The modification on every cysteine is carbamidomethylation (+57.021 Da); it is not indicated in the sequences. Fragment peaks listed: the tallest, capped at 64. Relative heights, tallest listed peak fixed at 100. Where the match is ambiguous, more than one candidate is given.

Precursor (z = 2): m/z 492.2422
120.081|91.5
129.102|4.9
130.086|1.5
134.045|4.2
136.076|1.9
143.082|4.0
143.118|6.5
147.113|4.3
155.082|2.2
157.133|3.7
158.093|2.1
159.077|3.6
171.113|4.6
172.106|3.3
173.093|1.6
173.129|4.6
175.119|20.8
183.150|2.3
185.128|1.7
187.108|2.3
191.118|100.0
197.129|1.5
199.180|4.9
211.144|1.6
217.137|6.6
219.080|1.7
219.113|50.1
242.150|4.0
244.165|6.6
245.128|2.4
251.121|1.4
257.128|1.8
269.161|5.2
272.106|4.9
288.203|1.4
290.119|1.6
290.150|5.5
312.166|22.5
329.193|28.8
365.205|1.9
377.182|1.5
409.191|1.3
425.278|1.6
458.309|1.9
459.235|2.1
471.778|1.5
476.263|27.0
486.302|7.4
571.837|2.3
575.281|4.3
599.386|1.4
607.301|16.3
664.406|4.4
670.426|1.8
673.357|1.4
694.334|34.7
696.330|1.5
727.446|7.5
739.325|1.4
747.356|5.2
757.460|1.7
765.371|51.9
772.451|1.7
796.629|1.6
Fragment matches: 175.119: y1, 329.193: y3, 476.263: y4, 607.301: y5, 694.334: y6, 765.371: y7, 219.113: b2, 290.150: b3, 377.182: b4, 158.093: y1-NH3, 312.166: y3-NH3, 459.235: y4-NH3, 747.356: y7-H2O, 191.118: a2, 155.082: internal PG, 159.077: internal AS, 217.137: internal FP-CO, 219.080: internal SM, 245.128: internal FP, 272.106: internal ASM-H2O, 290.119: internal ASM, 120.081: imm(F)
Top hit: AFASMFPGR (very strong, 99%)
Elemental formula: C45H66N12O11S; Error: +0.4 ppm; Cleavages seen: 6 of 8; Precursor neutral mass: 982.470 Da; Order not fixed by the main ion series: A1-F2, P7-G8

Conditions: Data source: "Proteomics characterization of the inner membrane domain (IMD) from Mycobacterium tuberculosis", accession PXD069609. In terms of species, the sample is from Mycobacterium tuberculosis TBR27. Membrane domains of Mycobacterium tuberculosis were separated by sucrose density gradient into the inner membrane domain (IMD) and the conventional plasma membrane-cell wall fraction (PM-CW). Proteomes were compared in biological triplicates. A separate IP experiment used PyrD-HA to purify IMD vesicles, with wild-type as negative control. Experimental condition: material: inner membrane domain fraction; medium: Middlebrook 7H9 with OADC. The peptides come from proteins digested with trypsin. Spectra were acquired on Q Exactive.